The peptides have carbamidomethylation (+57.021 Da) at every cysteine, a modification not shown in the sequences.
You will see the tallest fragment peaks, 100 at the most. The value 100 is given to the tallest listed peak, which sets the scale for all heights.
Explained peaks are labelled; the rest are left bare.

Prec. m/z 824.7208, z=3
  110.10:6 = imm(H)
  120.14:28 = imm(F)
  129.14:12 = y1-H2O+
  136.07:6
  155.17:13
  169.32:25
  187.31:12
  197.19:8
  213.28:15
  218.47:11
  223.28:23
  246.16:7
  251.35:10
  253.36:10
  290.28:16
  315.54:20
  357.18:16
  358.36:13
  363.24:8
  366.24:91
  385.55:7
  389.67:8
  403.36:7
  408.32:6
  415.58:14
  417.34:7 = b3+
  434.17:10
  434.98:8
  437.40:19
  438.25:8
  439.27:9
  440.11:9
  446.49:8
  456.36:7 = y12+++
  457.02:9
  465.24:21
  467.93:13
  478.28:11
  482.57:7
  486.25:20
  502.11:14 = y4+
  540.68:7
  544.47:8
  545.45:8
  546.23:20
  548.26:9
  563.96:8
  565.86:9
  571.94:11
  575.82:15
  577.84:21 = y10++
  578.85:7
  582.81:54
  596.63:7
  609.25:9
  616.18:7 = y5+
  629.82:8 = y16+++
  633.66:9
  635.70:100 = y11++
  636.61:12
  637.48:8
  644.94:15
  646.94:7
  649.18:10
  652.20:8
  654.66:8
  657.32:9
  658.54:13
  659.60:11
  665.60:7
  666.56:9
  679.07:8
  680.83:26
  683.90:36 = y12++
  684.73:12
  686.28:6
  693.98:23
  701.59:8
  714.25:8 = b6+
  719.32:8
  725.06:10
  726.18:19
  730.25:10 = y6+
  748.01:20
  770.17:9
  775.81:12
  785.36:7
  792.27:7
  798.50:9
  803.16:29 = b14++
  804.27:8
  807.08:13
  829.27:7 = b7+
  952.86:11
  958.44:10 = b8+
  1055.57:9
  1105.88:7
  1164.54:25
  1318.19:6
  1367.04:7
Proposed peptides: {"LRFPAEDEFPDLSSHNNHM(ox)AK picked at isotope +1": "fairly high, 90%"}
Chemical formula: C107H159N31O35S | Monoisotopic mass: 2470.1336 Da | Intensity explained: 23% | Cleavages seen: 12 of 20 | Protein's organism: Mus musculus

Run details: Source organism: Mus musculus. The study profiles the retinal proteome of three inherited retinal degeneration mouse models (rd10, RhoP23H/WT and Rpe65 knockout) against age- and sex-matched wild-type mice to find shared disease pathways and drug targets in retinitis pigmentosa. Cohorts were raised at two institutions and measured in three facilities with data-dependent or data-independent acquisition. The runs here are P23H heterozygous retinas from one data-dependent acquisition cohort. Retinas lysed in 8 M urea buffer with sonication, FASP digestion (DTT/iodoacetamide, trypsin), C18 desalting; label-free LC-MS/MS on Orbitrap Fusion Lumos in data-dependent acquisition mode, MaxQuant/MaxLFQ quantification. Recorded for this sample: material: retina; genotype: RhoP23H/WT heterozygous; health: retinitis pigmentosa model (autosomal dominant). Enzymatic digestion was performed using trypsin. For these measurements the instrument was Orbitrap Fusion Lumos and fragmentation was done by HCD. MS2 resolution: low (0.5 m/z tolerance).